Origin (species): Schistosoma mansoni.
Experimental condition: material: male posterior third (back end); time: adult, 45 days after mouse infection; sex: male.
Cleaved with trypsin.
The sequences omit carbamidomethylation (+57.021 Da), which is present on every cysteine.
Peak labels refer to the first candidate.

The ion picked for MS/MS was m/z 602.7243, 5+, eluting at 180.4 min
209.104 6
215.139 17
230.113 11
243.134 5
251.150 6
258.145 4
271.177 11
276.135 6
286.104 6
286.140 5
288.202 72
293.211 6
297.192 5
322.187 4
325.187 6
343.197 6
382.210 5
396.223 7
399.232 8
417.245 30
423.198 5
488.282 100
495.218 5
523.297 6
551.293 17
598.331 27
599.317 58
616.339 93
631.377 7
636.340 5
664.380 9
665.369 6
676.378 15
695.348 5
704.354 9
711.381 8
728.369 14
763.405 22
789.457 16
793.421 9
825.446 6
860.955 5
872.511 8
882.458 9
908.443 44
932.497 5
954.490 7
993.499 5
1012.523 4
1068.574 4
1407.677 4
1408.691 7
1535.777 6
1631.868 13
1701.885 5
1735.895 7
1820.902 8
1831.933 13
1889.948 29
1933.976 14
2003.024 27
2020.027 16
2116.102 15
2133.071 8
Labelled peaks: y2 +IR (288.202) | y3 +E (417.245) | y4 +A (488.282) | y5 +Q (616.339) | y6 +F (763.405) | y6 2+ (382.210) | b3 +AGT (230.113) | b4 +L (343.197) | b6 +AH (551.293) | b7 +L (664.380) | b8 +E (793.421) | b9 +D (908.443) | b13 (1407.677) | b13 2+ (704.354) | b14 +K (1535.777) | b16 2+ +LN(+0.98) (882.458) | b17 +G (1820.902) | b18 +I (1933.976) | y2-NH3 (271.177) | y3-H2O (399.232) | y5-H2O (598.331) | b4-H2O (325.187) | b5-H2O (396.223) | b13-H2O 2+ (695.348) | b20-H2O (2116.102) | a6 (523.297) | precursor-NH3 5+ (599.317) | int AH (209.104) | int TL (215.139) | int LE (243.134) | int HL (251.150) | int FQ (276.135) | int LN(+0.98)G (286.140) | int LAH (322.187) | int HLED (495.218) | b13 M+1 (1408.691)
Proposed peptide: AGTLAHLEDLRDDKLN(+0.98)GIISLFQAEIR
Estimated probability: 95%
Mods: deamidation on N16; Formula: C132H217N37O43; Mass error: -2.6 ppm; Explained intensity: 72%; Backbone bonds with an ion: 16 of 26; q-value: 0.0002; Measured neutral mass: 3008.585 Da; Stretches of unproven order: A1-T3, A5-H6, L10-D13, L15-N16, I19-L21, I26-R27